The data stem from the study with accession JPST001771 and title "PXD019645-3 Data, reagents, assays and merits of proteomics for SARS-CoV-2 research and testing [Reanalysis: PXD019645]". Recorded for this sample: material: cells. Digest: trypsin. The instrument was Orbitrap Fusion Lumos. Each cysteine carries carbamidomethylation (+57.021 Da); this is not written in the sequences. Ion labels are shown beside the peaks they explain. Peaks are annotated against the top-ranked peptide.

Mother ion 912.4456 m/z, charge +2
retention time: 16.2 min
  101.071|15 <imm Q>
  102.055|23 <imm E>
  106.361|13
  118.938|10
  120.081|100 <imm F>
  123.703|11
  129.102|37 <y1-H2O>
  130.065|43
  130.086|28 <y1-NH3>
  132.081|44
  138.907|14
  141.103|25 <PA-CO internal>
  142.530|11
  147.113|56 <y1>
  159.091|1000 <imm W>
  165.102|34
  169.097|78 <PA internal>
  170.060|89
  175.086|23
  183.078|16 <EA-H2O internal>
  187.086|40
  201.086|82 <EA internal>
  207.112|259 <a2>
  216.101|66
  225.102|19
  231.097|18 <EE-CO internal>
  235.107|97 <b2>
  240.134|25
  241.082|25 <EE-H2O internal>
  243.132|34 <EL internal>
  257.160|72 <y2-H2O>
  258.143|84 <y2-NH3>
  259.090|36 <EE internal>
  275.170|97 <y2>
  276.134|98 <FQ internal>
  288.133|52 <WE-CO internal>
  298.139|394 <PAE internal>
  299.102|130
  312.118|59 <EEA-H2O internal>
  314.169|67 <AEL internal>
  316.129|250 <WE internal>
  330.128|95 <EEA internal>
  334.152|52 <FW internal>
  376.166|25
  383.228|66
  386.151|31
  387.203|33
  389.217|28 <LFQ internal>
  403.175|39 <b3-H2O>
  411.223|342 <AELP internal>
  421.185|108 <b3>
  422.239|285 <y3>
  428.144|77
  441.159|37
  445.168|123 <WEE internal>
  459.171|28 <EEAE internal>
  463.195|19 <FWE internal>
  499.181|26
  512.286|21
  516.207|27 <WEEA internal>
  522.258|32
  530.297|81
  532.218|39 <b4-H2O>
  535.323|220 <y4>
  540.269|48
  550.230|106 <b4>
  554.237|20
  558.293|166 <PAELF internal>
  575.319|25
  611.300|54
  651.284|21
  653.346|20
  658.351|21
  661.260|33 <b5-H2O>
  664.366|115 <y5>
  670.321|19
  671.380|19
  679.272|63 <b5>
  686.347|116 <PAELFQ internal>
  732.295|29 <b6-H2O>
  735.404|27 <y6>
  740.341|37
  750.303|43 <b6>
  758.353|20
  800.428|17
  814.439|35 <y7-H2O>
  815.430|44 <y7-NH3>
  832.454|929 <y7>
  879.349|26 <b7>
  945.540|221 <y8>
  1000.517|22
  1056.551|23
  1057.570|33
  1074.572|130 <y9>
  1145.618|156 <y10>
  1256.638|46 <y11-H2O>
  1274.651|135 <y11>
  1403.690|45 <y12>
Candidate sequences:
#1 SFWEEAELPAELFQK [0.99]
Explained intensity: 83%
Backbone bonds with an ion: 13 of 14
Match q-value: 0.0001